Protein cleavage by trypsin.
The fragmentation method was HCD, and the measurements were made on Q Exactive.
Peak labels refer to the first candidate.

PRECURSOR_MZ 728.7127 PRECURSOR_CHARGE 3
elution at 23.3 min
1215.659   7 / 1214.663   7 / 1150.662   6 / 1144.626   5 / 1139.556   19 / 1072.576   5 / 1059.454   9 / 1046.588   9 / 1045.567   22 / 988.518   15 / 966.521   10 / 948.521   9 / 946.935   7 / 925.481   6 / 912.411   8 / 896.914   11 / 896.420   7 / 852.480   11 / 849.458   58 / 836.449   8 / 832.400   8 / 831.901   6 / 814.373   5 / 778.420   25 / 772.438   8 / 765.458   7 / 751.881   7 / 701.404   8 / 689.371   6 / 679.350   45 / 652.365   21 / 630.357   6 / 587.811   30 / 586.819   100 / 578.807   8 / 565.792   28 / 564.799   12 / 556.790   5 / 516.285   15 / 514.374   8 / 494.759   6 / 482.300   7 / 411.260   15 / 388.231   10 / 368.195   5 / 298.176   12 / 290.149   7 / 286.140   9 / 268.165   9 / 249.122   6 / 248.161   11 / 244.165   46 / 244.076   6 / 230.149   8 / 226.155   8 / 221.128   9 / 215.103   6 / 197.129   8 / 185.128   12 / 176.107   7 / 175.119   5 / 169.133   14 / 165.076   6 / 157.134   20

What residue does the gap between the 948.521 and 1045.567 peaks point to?
A difference of 97.046 is observed; it matches proline (P), residue mass 97.053.

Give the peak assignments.
y1 175.119; y3 388.231; y4 516.285; y5 679.350; y6 778.420; y7 849.458; y8 948.521; y9 1045.567; b2 230.149; b8 836.449; b11 1139.556; internal-PVA 268.165

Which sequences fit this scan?
TKVSSSVFSTDPVAVYQVNR, probability 0.99

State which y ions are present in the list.
y1, y3, y4, y5, y6, y7, y8 and y9.

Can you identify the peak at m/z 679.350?
Assignment for m/z 679.350: y5, i.e. the last 5 residues (YQVNR), charge 1+.

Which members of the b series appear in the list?
b2, b8 and b11.

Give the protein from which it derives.
Fasciclin-like arabinogalactan protein 7 (FLA7, Q9SJ81, Arabidopsis thaliana), residues 165 to 184 (not unique: other genes encoding it, 1).